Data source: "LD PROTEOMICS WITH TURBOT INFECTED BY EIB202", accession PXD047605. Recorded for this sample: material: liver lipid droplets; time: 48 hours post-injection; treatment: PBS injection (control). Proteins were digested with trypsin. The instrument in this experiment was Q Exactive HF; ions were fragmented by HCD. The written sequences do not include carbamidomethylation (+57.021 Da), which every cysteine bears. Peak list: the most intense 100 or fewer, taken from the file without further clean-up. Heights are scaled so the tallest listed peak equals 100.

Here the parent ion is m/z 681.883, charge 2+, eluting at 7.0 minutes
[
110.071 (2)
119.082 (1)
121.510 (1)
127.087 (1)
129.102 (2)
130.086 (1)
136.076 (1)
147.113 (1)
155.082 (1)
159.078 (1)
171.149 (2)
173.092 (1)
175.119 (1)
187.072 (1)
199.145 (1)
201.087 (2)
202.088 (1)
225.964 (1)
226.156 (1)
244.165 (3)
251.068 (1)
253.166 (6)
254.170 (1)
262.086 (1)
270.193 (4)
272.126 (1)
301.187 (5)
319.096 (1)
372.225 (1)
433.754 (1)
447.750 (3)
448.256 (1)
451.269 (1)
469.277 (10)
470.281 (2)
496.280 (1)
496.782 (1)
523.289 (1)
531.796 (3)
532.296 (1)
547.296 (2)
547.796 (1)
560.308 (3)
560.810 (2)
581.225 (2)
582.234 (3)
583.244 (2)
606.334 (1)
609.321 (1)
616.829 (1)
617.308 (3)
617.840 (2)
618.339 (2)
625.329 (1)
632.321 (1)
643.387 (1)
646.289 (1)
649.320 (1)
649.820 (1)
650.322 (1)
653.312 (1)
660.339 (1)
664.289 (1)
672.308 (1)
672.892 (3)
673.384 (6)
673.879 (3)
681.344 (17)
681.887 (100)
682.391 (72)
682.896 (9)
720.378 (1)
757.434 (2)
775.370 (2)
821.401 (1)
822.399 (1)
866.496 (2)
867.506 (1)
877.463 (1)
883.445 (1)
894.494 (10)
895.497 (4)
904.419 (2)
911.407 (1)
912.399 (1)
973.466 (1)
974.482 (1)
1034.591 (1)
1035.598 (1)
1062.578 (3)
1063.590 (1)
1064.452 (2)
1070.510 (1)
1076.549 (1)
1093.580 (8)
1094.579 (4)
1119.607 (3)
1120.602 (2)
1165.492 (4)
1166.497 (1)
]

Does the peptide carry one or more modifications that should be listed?
The answer is no.

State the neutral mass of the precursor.
Applying (m/z − 1.00728) × 2 yields 1361.751 Da.

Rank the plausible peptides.
LRPLYNHPAGPK [secure]

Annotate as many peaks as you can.
y_1 at 147.113, y_2 at 244.165, y_3 at 301.187, y_4 at 372.225, y_5 at 469.277, y_6 at 606.334, y_7 at 720.378, y_8 at 883.445, y_10 at 1093.580, y_10²⁺ at 547.296, b_2 at 270.193, b_5 at 643.387, b_6 at 757.434, b_7 at 894.494, b_7²⁺ at 447.750, b_8²⁺ at 496.280, b_9 at 1062.578, b_9²⁺ at 531.796, b_10 at 1119.607, b_10²⁺ at 560.308, y_1-H2O at 129.102, y_1-NH3 at 130.086, y_2-H2O at 226.156, y_10-NH3 at 1076.549, y_11-NH3²⁺ at 616.829, b_2-NH3 at 253.166, b_7-NH3 at 877.463, a_7 at 866.496, a_9 at 1034.591, precursor²⁺ at 681.887, internal GP-CO at 127.087, internal GP at 155.082, immonium H at 110.071, immonium Y at 136.076, b_2-NH3 isotope at 254.170, y_5 isotope at 470.281, b_8²⁺ isotope at 496.782, b_9²⁺ isotope at 532.296, y_10²⁺ isotope at 547.796, b_10²⁺ isotope at 560.810, precursor²⁺ isotope at 682.391, precursor²⁺ 2nd isotope at 682.896, a_7 isotope at 867.506, b_7 isotope at 895.497, a_9 isotope at 1035.598, b_9 isotope at 1063.590, y_10 isotope at 1094.579, b_10 isotope at 1120.602

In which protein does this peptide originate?
Mitochondrial pyruvate carrier (F2P81_021321, A0A6A4S7K5), residues 23 to 34 (shared; other genes: 1).

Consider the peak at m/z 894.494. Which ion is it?
At m/z 894.494 the ion is b_7, which denotes the first 7 residues (LRPLYNH), charge 1+.

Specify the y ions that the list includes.
y1, y2, y3, y4, y5, y6, y7, y8 and y10.

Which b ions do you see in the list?
b2, b5, b6, b7, b8, b9 and b10.